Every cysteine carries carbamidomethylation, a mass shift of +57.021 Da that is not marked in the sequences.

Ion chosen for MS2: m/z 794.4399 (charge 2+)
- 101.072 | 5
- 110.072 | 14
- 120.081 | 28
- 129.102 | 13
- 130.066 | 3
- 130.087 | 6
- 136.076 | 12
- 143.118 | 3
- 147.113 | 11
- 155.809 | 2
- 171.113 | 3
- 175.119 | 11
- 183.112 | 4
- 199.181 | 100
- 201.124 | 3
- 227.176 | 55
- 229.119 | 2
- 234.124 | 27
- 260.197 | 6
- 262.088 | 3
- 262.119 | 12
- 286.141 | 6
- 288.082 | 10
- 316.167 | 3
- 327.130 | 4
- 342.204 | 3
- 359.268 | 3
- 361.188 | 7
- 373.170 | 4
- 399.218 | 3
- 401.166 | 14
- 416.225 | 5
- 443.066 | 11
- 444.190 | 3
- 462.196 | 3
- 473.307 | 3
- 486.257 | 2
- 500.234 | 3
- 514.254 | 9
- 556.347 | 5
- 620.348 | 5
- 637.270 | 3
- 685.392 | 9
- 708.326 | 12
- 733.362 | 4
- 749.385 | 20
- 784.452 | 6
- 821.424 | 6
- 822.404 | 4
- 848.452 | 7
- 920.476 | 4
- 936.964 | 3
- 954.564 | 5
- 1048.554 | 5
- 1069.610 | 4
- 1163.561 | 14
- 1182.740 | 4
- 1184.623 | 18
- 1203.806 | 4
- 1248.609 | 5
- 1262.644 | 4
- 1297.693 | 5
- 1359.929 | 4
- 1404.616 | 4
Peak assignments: 147.113 (y1 +K) | 260.197 (y2 +L) | 359.268 (y3 +V) | 473.307 (y4 +N) | 620.348 (y5 +M(ox)) | 749.385 (y6 +E) | 848.452 (y7 +V) | 1248.609 (y11) | 227.176 (b2 +IL) | 129.102 (y1-H2O) | 130.087 (y1-NH3) | 556.347 (y5-CH4SO) | 685.392 (y6-CH4SO) | 784.452 (y7-CH4SO) | 416.225 (y7-NH3++) | 954.564 (y9-CH4SO) | 1184.623 (y11-CH4SO) | 1297.693 (y12-CH4SO) | 199.181 (a2) | 286.141 (internal-DGL) | 288.082 (internal-DDG) | 342.204 (internal-LID) | 401.166 (internal-IDDG)
Suggested sequence: ILIDDGLVEM(ox)NVLK (confidence 99%)
Precursor mass error: +4.0 ppm
Matched intensity: 55%
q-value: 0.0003
Measured neutral mass: 1586.865 Da
Order taken from the database: D4-L7

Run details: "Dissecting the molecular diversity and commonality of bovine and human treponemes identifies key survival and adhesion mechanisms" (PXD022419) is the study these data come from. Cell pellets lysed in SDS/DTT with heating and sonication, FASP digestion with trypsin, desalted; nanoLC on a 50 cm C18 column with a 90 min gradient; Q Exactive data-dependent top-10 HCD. Conditions of this sample: material: cell pellet. Protein digestion was performed with trypsin. Instrument of acquisition: Q Exactive.